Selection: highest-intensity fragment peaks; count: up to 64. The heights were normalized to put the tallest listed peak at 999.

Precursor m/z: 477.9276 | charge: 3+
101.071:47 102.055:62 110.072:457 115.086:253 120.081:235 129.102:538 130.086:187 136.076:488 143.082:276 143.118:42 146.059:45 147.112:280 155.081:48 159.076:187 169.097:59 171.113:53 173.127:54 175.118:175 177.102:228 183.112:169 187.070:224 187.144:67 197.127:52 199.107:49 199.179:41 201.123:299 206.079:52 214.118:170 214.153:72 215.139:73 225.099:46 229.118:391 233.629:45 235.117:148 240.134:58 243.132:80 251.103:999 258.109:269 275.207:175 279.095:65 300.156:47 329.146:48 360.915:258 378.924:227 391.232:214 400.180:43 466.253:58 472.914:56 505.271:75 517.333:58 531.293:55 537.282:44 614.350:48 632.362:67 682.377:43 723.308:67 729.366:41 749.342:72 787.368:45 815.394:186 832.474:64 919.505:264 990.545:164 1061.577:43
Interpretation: LDAAAASSLDLEKK
ID confidence: secure
Alternative assignments: none in contention
Chemical formula: C61H106N16O23
Error: -0.5 ppm
Matched intensity: 34%
Bond coverage: 10 of 13
Protein: Transaldolase (BJF96_g5255, A0A444RSW9)
Location: 264-277
Organism: Verticillium dahliae
Measured neutral mass: 1430.761 Da
Residues whose order the peaks leave open: L1-D2, S8-L9, L11-E12
Marked peaks:
y1-H2O+: 129.102
b2+: 229.118
a2+: 201.123
y1+: 147.112
DAA internal: 258.109
y8+: 919.505
y1-NH3+: 130.086
y2+: 275.207
AAA internal: 214.118
y9+: 990.545
y5+: 632.362
y7+: 832.474
immonium E: 102.055
y4+: 517.333
y10++: 531.293
DAAA internal: 329.146
y5-H2O+: 614.350
b3+: 300.156
y10+: 1061.577

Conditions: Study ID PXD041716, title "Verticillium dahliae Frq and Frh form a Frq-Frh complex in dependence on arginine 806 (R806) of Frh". The material is from Verticillium dahliae JR2. Conditions of this sample: strain: JR2; material: mycelium; medium: simulated xylem medium; time: 2 days; extract: GFP pull-down eluate. The proteins were cleaved with trypsin. For these measurements the instrument was Q Exactive HF. The peak lists were processed by MaxQuant, which moves fragments of known charge to their 1+ m/z.